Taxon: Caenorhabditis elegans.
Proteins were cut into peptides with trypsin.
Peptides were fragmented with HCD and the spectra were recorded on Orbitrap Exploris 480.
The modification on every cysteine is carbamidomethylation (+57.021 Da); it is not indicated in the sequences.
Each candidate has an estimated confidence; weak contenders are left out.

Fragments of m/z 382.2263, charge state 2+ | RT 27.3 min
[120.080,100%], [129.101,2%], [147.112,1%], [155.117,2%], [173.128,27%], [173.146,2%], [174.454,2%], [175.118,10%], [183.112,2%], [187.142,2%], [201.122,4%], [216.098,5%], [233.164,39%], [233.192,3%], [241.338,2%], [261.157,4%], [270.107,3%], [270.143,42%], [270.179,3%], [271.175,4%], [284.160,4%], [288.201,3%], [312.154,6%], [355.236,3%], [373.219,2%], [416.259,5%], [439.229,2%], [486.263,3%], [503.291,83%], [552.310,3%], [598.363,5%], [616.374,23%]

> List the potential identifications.
FLKNGGK (0.85)

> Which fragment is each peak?
120.080 → imm. F
129.101 → y1-H2O
147.112 → y1
233.164 → a2
261.157 → b2
373.219 → precursor-H2O²⁺
486.263 → b4-NH3
503.291 → b4
616.374 → y6

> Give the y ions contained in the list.
y1 and y6.

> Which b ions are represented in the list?
b2 and b4.

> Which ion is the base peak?
Ion: imm. F. m/z: 120.080. Corresponds to the immonium ion of phenylalanine.